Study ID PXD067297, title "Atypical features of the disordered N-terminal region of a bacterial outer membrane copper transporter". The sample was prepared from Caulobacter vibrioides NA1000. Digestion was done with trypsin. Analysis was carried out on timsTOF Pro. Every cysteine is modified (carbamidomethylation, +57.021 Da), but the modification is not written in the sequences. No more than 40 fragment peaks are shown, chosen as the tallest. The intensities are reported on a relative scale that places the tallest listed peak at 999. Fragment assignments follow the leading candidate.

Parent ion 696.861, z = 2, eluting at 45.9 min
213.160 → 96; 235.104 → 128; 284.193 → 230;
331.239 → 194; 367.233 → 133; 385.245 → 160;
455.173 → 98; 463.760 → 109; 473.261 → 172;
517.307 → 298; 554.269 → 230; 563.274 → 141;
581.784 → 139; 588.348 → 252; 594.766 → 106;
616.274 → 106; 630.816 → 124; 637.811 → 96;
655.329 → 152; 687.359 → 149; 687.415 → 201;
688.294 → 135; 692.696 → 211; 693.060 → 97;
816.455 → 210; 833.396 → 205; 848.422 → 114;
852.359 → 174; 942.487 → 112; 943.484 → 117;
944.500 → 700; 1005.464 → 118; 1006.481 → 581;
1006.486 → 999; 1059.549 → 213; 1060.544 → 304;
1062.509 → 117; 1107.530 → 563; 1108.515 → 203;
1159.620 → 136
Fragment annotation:
331.239,y3 +ALK
517.307,y4 +W
588.348,y5 +A
687.415,y6 +V
816.455,y7 +E
1059.549,y9 +DQ
235.104,b2 +SF
1062.509,b9
463.760,y8-H2O^2+
688.294,b6-H2O
Best candidate: SFVDQEVAWALK
Confidence in the match: confident, 99%
Theoretical neutral mass: 1391.7085 Da; Explained intensity: 22%; Bonds covered: 7 of 11; Protein: phosphoenolpyruvate--protein phosphotransferase (ptsP, A0A0H3C823); Residues: 583-594; Protein's organism: Caulobacter vibrioides; Stretches of unproven order: S1-F2, D4-Q5, A10-K12